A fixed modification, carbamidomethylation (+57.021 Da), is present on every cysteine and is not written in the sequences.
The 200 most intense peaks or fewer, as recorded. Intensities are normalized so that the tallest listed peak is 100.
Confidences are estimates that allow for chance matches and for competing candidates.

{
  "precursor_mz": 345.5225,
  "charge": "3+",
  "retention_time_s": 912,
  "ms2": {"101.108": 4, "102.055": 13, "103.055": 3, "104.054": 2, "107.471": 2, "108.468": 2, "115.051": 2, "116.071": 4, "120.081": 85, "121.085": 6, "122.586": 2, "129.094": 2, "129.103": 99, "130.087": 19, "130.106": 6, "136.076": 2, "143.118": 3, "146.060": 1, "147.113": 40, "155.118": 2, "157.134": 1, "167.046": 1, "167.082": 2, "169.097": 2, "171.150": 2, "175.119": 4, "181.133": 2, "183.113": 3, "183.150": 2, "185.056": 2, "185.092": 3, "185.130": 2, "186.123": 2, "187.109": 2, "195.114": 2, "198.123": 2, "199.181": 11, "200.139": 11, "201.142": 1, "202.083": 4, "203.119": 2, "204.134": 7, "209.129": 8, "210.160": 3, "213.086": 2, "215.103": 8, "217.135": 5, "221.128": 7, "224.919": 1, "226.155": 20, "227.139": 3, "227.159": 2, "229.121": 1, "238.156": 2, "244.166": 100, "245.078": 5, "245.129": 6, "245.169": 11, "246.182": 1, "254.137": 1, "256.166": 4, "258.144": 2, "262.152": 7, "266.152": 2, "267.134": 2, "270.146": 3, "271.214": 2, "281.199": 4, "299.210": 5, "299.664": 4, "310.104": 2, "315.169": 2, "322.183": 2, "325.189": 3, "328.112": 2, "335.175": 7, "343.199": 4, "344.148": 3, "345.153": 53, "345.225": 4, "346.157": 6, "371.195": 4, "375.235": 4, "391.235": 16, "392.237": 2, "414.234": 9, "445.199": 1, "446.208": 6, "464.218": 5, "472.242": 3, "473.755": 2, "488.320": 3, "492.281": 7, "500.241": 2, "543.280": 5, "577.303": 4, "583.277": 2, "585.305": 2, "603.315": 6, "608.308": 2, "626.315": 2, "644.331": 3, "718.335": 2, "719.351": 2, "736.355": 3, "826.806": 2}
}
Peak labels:
K immonium 101.108
E immonium 102.055
F immonium 120.081
F immonium isotope 121.085
y2++ 122.586
y1-H2O 129.103
y1-NH3 130.087
y1-H2O isotope 130.106
y1 147.113
b2-NH3 183.113
internal VD-CO 187.109
b2 200.139
b2 isotope 201.142
internal VD 215.103
internal FP-CO 217.135
y2-H2O 226.155
y2-NH3 227.139
y2-H2O isotope 227.159
y2 244.166
internal DE 245.078
internal FP 245.129
y2 isotope 245.169
a3 271.214
b3-H2O 281.199
b3 299.210
internal KVD 343.199
internal VDE 344.148
y3 391.235
y3 isotope 392.237
b4 414.234
internal KVDE 472.242
y8-NH3++ 473.755
y4 492.281
b5 543.280
y5-H2O 603.315
b6-H2O 626.315
b6 644.331
y6-H2O 718.335
y6 736.355
Proposed peptide: AKVDETFPK
Match confidence: 0.99
Modified residues: none | Mass error: +1.2 ppm | Matched intensity: 68% | Bonds covered: 7 of 8 | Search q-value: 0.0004 | Neutral mass: 1033.546 Da

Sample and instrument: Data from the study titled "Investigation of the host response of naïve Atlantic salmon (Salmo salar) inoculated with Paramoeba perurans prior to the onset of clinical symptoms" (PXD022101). Sample: Salmo salar. Sample conditions: material: blood serum. The digesting enzyme was trypsin. Spectra were acquired by HCD fragmentation; the instrument was Q Exactive.